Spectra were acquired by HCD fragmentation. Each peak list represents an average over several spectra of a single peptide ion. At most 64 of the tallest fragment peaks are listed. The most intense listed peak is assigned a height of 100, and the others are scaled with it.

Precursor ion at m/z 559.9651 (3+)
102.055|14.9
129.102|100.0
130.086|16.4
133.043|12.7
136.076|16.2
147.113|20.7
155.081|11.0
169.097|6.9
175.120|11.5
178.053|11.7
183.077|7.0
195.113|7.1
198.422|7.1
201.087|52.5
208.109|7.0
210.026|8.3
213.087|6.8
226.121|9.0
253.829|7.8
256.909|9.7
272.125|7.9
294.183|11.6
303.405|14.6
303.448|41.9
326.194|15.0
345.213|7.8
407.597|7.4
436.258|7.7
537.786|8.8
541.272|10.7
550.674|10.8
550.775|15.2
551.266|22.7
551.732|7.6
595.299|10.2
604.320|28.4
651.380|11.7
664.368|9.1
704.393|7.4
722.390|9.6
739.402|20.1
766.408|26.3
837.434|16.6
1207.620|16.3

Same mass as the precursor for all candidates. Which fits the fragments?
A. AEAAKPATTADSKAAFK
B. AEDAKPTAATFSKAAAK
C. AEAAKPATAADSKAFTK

A = AEAAKPATTADSKAAFK. b and y ions that find a matching peak: 12 for A, 4 for B and 7 for C.

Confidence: 99%
Identified fragments: 129.102 y1-H2O; 201.087 b2; 604.320 y12(2+); 766.408 y7; 147.113 y1; 739.402 y15(2+); 837.434 y8; 130.086 y1-NH3; 1207.620 y12; 326.194 y6(2+); 102.055 imm E; 651.380 y6; 294.183 y2; 722.390 b8-H2O; 272.125 b3; 436.258 y4; 183.077 b2-H2O; 169.097 internal-PA